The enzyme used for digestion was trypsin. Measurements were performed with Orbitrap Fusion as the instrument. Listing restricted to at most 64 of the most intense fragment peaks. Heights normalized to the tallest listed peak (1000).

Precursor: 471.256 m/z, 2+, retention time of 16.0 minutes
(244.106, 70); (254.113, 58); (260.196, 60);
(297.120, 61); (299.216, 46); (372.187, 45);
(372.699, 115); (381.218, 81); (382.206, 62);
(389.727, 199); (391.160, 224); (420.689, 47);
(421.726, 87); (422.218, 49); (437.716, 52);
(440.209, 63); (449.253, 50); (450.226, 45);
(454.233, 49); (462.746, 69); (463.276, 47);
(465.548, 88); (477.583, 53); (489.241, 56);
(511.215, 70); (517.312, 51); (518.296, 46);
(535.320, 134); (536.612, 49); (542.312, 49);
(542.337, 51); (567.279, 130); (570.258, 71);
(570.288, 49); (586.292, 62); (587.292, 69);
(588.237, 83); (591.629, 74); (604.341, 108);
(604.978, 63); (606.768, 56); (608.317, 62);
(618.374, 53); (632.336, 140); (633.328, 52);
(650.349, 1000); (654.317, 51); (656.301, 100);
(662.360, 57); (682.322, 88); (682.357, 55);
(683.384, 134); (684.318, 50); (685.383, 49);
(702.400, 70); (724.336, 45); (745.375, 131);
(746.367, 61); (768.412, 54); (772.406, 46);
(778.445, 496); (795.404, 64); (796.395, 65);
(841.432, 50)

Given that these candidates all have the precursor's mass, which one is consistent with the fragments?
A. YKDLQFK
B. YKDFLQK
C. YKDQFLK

C. The number of matched b and y ions is 5 for A, 5 for B and 7 for C.

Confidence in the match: strong
Interpreted peaks: {"650.349": "y5", "778.445": "y6", "391.160": "int(DQF)", "389.727": "y6++", "632.336": "y5-H2O", "535.320": "y4", "682.322": "b5", "381.218": "y6-NH3++", "462.746": "parent-NH3++", "795.404": "b6", "260.196": "y2", "633.328": "y5-NH3", "517.312": "y4-H2O", "518.296": "y4-NH3", "372.187": "int(KDQ)"}